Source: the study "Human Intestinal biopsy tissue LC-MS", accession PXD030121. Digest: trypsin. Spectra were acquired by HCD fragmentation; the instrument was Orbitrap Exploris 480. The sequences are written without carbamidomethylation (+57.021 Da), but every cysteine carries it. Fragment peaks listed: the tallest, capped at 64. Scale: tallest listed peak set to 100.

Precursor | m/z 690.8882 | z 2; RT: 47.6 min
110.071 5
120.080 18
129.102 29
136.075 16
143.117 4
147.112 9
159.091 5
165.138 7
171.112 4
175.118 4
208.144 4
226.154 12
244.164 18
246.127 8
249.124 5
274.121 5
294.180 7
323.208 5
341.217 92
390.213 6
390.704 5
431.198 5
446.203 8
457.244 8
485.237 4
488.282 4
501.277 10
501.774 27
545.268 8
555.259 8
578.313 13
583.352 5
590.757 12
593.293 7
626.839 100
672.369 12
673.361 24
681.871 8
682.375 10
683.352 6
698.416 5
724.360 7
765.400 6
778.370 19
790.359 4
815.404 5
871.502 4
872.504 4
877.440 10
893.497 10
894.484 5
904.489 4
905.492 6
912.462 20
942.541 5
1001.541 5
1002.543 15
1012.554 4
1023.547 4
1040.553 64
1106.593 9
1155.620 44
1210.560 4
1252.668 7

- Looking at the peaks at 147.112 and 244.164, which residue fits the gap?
  Here the gap is 97.052, a match for proline (P) with its residue mass of 97.053.

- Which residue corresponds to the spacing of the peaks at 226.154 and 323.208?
  The spacing of 97.054 matches proline (P), whose residue mass is 97.053.

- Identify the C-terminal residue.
  Lysine (K).

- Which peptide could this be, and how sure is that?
  KPPCSLPLFPPK
Confidence in the match: secure

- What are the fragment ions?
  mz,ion
120.080,Imm-F
129.102,y(1)-H2O
147.112,y(1)
208.144,b(2)-H2O
226.154,b(2)
244.164,y(2)
323.208,b(3)
341.217,y(3)
390.704,b(7)^2
488.282,y(4)
555.259,PPCSL internal
578.313,y(10)^2
626.839,y(11)^2
682.375,precursor-NH3^2
683.352,b(6)
698.416,y(6)
1012.554,a(9)
1040.553,b(9)
1155.620,y(10)
1252.668,y(11)